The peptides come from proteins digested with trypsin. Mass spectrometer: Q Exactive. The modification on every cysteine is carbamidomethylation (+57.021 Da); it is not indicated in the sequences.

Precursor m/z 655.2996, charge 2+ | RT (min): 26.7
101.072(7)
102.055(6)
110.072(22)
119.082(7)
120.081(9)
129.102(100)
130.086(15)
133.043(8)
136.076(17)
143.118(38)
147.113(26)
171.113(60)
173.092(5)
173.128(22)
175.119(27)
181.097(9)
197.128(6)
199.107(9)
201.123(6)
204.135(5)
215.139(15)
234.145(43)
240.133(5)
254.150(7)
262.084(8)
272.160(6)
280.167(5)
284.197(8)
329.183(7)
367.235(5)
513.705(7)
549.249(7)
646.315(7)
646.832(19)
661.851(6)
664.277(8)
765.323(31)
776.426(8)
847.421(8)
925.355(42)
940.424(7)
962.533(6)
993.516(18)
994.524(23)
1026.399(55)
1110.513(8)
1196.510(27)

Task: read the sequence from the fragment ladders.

Precursor m/z 655.2996, charge 2+, neutral mass 1308.585 Da.

From a start of water plus a proton (19.018), the y ions read from the C-terminal end:
y1 147.113: +128.095 = K
y2 234.145: +87.032 = S
y(n) 549.249: +315.104 = possibly E + W (order not shown)
y(n) 664.277: +115.028 = D
y(n) 765.323: +101.046 = T
y(n) 925.355: +160.032 = C(+57.02)
y(n) 1026.399: +101.044 = T
y(n) 1196.510: +170.111 = possibly A + V, or G + L/I (order not shown)
The gap from the last y ion to the whole peptide (MH+) is 113.08, which corresponds to L/I

Stepping through the b ions from the N-terminus, beginning from a proton (1.007):
b2 171.113: +170.106 = possibly A + V, or G + L/I (order not shown)
b3 284.197: +113.084 = L/I
b(n) 646.315: +362.118 = residues left unassigned

Given the precursor mass, the b ion at 171.113 and the y ion at 1196.510 break bonds that are 57.02 apart: G

Result: LGLTCTD<gap 315.104>SK, incomplete where a mass is shown. L is written for L/I.

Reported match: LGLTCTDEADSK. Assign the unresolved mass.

315.104: EAD, 315.107 by calculation
Its calculated mass is 1308.587 Da, and the precursor gives 1308.585.

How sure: firm, 99%
Assignments:
* 147.11 = y_1
* 234.15 = y_2
* 549.25 = y_5
* 664.28 = y_6
* 765.32 = y_7
* 925.36 = y_8
* 1026.40 = y_9
* 513.71 = y_9²⁺
* 1196.51 = y_11
* 171.11 = b_2
* 284.20 = b_3
* 646.32 = b_6
* 129.10 = y_1-H2O
* 130.09 = y_1-NH3
* 367.24 = b_4-H2O
* 143.12 = a_2
* 197.13 = internal LT-H2O
* 215.14 = internal LT
* 254.15 = internal GLT-H2O
* 262.08 = internal TC
* 272.16 = internal GLT
* 102.06 = imm(E)
* 133.04 = imm(C(cam))